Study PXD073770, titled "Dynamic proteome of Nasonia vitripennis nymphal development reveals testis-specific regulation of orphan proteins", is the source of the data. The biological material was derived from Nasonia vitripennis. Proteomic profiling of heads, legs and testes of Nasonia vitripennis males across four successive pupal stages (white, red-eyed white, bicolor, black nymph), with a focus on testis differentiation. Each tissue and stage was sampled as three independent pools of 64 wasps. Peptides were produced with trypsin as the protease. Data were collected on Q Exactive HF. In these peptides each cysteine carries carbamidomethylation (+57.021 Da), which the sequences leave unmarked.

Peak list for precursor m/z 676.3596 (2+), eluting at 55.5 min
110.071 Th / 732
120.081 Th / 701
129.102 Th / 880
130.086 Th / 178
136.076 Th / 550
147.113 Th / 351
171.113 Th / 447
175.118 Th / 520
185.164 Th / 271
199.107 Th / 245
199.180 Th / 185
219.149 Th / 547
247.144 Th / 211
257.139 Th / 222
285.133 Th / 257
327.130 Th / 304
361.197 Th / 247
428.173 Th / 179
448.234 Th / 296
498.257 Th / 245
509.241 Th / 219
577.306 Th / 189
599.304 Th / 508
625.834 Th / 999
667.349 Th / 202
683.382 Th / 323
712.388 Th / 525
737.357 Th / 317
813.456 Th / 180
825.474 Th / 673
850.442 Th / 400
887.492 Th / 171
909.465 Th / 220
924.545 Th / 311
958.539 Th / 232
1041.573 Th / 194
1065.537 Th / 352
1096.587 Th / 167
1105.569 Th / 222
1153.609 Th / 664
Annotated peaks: 110.071 -> immonium H; 171.113 -> a2+; 175.118 -> y1+; 199.107 -> b2+; 327.130 -> int. PGGD; 361.197 -> y2+; 428.173 -> b5+; 498.257 -> y3+; 577.306 -> y10++; 599.304 -> y4+; 625.834 -> y11++; 667.349 -> p-H2O++; 712.388 -> y5+; 825.474 -> y6+; 924.545 -> y7+; 1096.587 -> y9+; 1153.609 -> y10+
Sequences that fit:
1) TPGGDVLLTHWR (confidence 0.99)
Modified residues: none
Calculated monoisotopic mass: 1350.7044 Da
Mass error: +0.2 ppm
Share of listed intensity explained: 49%
Bonds covered: 10 of 11
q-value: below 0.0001
Order taken from the database: G4-D5